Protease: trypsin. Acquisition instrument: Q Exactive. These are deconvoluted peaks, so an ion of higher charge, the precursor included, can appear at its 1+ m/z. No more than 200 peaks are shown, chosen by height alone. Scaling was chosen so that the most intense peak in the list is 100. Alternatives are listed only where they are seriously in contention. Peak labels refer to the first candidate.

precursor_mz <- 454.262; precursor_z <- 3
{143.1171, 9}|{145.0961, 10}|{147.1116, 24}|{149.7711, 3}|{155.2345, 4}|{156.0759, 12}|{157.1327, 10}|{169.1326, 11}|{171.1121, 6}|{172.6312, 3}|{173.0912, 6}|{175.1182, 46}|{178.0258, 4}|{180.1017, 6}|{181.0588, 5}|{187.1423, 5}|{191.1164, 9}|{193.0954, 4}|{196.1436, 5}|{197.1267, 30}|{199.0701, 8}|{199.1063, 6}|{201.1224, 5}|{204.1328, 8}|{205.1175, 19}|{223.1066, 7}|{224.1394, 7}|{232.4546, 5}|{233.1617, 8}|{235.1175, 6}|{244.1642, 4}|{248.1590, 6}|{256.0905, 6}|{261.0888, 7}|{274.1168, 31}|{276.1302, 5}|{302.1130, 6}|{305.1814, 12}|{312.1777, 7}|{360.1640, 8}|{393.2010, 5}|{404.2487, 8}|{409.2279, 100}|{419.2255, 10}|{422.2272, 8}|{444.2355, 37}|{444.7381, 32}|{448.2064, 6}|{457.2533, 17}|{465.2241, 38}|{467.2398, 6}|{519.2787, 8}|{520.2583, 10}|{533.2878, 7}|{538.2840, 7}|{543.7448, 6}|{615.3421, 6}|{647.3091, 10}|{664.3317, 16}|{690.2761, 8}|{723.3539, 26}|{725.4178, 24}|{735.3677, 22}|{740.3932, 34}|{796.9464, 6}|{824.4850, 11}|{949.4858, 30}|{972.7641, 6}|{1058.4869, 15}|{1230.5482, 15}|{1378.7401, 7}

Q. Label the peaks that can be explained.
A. y1 (175.1182); y2 (312.1777); y3 (409.2279); y3²⁺ (205.1175); y8 (949.4858); b2 (171.1121); b7 (725.4178); b8 (824.4850); y4-H2O (519.2787); y4-NH3 (520.2583); y11-H2O²⁺ (615.3421); a2 (143.1171)

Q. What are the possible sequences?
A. LGIKPESVQPHR
P(correct): 99%

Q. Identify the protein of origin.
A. Cysteine and glycine-rich protein 2 (CSRP2, Q16527), residues 88 to 99.

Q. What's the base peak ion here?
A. The signal at m/z 409.2279 is annotated y3: the last 3 residues (PHR), charge 1+.

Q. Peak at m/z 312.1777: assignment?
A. The signal at m/z 312.1777 is annotated y2: the last 2 residues (HR), charge 1+.

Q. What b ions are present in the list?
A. b2, b7 and b8.